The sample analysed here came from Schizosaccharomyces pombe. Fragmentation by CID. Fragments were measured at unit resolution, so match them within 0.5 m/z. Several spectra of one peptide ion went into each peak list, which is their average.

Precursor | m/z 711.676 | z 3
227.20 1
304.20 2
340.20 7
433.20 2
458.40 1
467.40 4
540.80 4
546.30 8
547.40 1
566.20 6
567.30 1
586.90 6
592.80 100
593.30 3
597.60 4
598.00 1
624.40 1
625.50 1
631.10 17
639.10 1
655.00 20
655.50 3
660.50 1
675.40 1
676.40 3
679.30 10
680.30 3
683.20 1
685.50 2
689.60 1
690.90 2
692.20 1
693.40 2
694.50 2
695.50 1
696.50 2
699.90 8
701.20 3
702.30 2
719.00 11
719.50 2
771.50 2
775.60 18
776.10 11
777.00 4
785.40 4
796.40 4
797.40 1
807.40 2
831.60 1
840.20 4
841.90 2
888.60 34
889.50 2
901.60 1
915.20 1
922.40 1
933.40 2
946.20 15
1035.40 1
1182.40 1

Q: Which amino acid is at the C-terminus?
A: R = arginine.

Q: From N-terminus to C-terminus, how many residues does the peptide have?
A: A total of 17 residues.

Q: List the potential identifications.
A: ELDPELQDLFHSYLEER
Match confidence: high

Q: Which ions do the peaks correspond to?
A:
ion	m/z
y2	304.20
b3-H2O	340.20
y3	433.20
y7^2	467.40
y8^2	540.80
y4	546.30
y4+i	547.40
b5-H2O	566.20
b5-H2O+i	567.30
y14^3	592.80
y9^2	597.60
y15^3	631.10
y10^2	655.00
b6-H2O	679.30
b6-H2O+i	680.30
y11^2	719.00
y12^2	775.60
b13-H2O^2	785.40
y6	796.40
y6+i	797.40
y13^2	840.20
b14-H2O^2	841.90
y14^2	888.60
y15^2	946.20

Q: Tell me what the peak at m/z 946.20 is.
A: The signal at m/z 946.20 is annotated y15^2: the last 15 residues (DPELQDLFHSYLEER), charge 2+.

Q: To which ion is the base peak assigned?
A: m/z 592.80 represents y14^3, namely the last 14 residues (PELQDLFHSYLEER), charge 3+.